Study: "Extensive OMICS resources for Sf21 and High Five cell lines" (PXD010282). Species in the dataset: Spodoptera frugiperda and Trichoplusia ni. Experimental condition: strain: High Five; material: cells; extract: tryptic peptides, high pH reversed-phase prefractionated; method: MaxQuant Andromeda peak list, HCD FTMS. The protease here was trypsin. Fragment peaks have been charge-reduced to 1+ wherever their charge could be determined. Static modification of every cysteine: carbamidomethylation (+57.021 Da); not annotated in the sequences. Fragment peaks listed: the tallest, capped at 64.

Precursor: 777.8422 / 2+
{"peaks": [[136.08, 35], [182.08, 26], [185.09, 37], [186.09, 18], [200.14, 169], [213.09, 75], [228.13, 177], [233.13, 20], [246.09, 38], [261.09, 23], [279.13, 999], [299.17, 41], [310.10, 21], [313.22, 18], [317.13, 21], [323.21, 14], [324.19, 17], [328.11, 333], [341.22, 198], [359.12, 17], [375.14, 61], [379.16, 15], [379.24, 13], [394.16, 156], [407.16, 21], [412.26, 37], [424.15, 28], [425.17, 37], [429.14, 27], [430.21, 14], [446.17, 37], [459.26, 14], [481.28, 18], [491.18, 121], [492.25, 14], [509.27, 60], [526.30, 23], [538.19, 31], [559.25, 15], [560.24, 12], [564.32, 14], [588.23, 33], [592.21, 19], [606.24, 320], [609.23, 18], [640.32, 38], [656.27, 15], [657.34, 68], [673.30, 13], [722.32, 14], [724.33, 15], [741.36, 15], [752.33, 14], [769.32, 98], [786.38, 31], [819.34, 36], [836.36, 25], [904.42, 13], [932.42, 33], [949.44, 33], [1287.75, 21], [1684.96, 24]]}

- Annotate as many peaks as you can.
  136.08 -> immonium Y, 182.08 -> y1, 185.09 -> int. PD-CO, 186.09 -> int. AN, 200.14 -> a2, 213.09 -> int. PD, 228.13 -> b2, 246.09 -> int. NM, 261.09 -> int. ME, 279.13 -> y2, 299.17 -> int. IAN, 313.22 -> a3, 317.13 -> int. ANM, 323.21 -> b3-H2O, 324.19 -> b3-NH3, 328.11 -> int. PDD, 341.22 -> b3, 394.16 -> y3, 412.26 -> b4, 424.15 -> int. MEY, 425.17 -> int. PDDP, 430.21 -> int. IANM, 446.17 -> int. ANME, 491.18 -> y4-H2O, 509.27 -> b5-NH3, 526.30 -> b5, 538.19 -> int. NMEY, 588.23 -> y5-H2O, 606.24 -> y5, 640.32 -> b6-NH3, 657.34 -> b6, 786.38 -> b7, 932.42 -> b8-NH3, 949.44 -> b8

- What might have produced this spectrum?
  NLIANMEYPDDPY (confidence 0.99)